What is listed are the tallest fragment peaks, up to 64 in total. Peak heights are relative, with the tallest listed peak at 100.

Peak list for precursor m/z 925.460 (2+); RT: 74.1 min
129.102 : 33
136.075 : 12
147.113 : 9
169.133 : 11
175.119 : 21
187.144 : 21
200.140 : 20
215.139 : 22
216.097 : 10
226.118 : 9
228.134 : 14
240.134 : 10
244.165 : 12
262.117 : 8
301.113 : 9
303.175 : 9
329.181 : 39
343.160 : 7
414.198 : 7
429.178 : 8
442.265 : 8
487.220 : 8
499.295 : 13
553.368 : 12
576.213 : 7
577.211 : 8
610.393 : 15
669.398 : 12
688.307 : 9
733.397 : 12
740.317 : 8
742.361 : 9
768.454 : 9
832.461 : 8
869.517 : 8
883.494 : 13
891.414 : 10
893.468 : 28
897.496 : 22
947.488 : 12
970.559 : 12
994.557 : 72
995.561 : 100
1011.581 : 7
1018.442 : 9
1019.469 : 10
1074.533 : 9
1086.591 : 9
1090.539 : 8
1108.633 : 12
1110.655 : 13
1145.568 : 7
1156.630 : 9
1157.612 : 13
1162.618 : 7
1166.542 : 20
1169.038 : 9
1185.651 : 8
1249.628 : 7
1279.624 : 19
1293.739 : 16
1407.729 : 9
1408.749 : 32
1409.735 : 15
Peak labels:
175.119 → y(1) +R
733.397 → y(6)
832.461 → y(7) +V
947.488 → y(8) +D
1162.618 → y(10) +SK
1249.628 → y(11) +S
487.220 → b(4)
688.307 → b(6) +NS
1018.442 → b(9) +SKD
499.295 → y(4)-CH4SO
669.398 → y(6)-CH4SO
883.494 → y(8)-CH4SO
1185.651 → y(11)-CH4SO
Best match: (pyro)-QLDFNSSKDVAVM(ox)QLR, strong
Modifications: cyclisation to pyroglutamate on the N-terminus and oxidation on M13
Chemical formula: C79H128N22O27S
Monoisotopic mass: 1848.9040 Da
Matched intensity: 15%
Cleavages seen: 7 of 15
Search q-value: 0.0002
Protein's organism: Homo sapiens
Precursor neutral mass: 1848.905 Da
Probably mixed in: TLNINGQIPTGEGPPLVK (2+), giving y(1) 147.113, b(2) 215.139, b(3) 329.181, b(4) 442.265, y(5) 553.368, y(6) 610.393, y(9) 897.496, y(10) 994.557

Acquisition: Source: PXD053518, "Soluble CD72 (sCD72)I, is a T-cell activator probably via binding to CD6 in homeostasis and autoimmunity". Biological source: Homo sapiens. Recorded for this sample: material: activated CD4+ T cells; clinical group: healthy; extract: anti-V5 immunoprecipitation, in-gel tryptic digest. The peptides result from digestion with trypsin. Spectra were recorded on Q Exactive HF using HCD fragmentation.